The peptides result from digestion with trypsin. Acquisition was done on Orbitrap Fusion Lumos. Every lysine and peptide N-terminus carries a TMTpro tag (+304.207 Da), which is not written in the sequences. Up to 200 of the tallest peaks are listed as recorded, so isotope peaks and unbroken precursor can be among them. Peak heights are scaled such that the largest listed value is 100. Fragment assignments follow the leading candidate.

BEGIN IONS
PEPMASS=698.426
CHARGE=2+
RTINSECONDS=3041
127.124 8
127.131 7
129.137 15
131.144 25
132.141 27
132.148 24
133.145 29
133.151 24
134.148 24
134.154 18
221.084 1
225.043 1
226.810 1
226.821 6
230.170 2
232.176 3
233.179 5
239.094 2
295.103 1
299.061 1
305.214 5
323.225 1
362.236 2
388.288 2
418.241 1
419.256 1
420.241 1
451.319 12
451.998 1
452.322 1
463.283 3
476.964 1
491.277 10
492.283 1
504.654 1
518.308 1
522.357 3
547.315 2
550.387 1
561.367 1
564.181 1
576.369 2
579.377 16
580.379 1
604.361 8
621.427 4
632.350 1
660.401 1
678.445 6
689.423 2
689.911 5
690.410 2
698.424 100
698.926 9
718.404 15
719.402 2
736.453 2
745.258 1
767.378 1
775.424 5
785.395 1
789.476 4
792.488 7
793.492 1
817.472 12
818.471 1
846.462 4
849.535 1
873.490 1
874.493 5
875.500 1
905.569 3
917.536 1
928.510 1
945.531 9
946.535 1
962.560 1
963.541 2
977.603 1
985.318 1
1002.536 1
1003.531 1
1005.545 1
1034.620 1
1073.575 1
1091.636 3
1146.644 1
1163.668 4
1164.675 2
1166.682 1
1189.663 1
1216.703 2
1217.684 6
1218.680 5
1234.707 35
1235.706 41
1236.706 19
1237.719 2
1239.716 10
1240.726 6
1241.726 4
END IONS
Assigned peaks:
* 451.319 = y1 +K
* 522.357 = y2 +A
* 579.377 = y3 +G
* 678.445 = y4 +V
* 792.488 = y5 +N
* 905.569 = y6 +I
* 1034.620 = y7 +E
* 362.236 = b1 +G
* 491.277 = b2 +E
* 604.361 = b3 +I
* 718.404 = b4 +N
* 817.472 = b5 +V
* 874.493 = b6 +G
* 945.531 = b7 +A
* 561.367 = y3-H2O
* 928.510 = b7-NH3
* 463.283 = a2
* 576.369 = a3
* 690.410 = a4
* 789.476 = a5
* 917.536 = a7
* 689.423 = parent-H2O²⁺
* 689.911 = parent-NH3²⁺
* 698.424 = parent²⁺
* 305.214 = tag ion
* 127.124 = tag reporter
* 127.131 = tag reporter
* 129.137 = tag reporter
* 131.144 = tag reporter
* 132.141 = tag reporter
* 132.148 = tag reporter
* 133.145 = tag reporter
* 133.151 = tag reporter
* 134.148 = tag reporter
* 134.154 = tag reporter
* 452.322 = y1 isotope
* 492.283 = b2 isotope
* 580.379 = y3 isotope
* 698.926 = parent²⁺ isotope
* 719.402 = b4 isotope
* 793.492 = y5 isotope
* 818.471 = b5 isotope
* 875.500 = b6 isotope
* 946.535 = b7 isotope
Interpretation: GEINVGAK (0.99)
Formula: C49[13C]14H108N12[15N]4O18; Share of listed intensity explained: 69%; Observed mass: 1394.837 Da; Order taken from the database: none